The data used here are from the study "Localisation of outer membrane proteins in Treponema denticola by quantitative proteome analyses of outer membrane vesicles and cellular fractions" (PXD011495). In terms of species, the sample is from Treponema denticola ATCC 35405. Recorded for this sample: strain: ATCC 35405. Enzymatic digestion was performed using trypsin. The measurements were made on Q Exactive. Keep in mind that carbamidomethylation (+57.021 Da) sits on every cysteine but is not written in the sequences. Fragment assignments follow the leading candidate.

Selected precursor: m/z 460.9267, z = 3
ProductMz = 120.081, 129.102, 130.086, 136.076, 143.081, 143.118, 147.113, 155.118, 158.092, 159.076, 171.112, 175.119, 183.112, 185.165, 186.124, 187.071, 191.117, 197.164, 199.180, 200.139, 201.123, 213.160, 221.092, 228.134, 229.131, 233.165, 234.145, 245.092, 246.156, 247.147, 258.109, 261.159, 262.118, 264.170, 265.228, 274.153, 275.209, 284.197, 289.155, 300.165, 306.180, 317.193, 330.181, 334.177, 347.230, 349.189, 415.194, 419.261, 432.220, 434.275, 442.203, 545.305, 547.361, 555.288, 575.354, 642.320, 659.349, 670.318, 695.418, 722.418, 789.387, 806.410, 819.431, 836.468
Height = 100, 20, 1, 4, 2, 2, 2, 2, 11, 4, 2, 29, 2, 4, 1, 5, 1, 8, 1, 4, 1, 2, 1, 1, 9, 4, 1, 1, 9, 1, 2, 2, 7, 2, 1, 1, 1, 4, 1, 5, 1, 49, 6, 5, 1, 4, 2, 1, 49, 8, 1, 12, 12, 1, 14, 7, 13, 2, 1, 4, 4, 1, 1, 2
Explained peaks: 120.081 = immonium F | 136.076 = immonium Y | 143.081 = internal AA | 143.118 = internal GI-28 | 158.092 = y_1-17 | 159.076 = internal DA-28 | 171.112 = internal GI | 175.119 = y_1 | 187.071 = internal DA | 200.139 = internal NI-28 | 221.092 = internal YG | 228.134 = internal NI | 229.131 = y_2-17 | 233.165 = internal LF-28 | 246.156 = y_2 | 258.109 = internal DAA | 261.159 = internal LF | 262.118 = internal FN | 264.170 = a_2 | 274.153 = b_2-18 | 284.197 = internal GIL | 300.165 = y_3-17 | 317.193 = y_3 | 330.181 = y_6^2 | 334.177 = internal YGI | 349.189 = b_3 | 415.194 = y_4-17 | 432.220 = y_4 | 545.305 = y_5 | 547.361 = a_5 | 575.354 = b_5 | 642.320 = y_6-17 | 659.349 = y_6 | 722.418 = b_6 | 789.387 = y_7-17 | 806.410 = y_7 | 819.431 = b_7-17 | 836.468 = b_7
Interpretation: KYGILFNIDAAR [0.99]
Mods: none; Calculated monoisotopic mass: 1379.7561 Da; Intensity explained: 85%; Bond coverage: 8 of 11; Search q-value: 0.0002; Protein match: Tryptophanase (tnaA, Q73R41); Protein positions: 207-218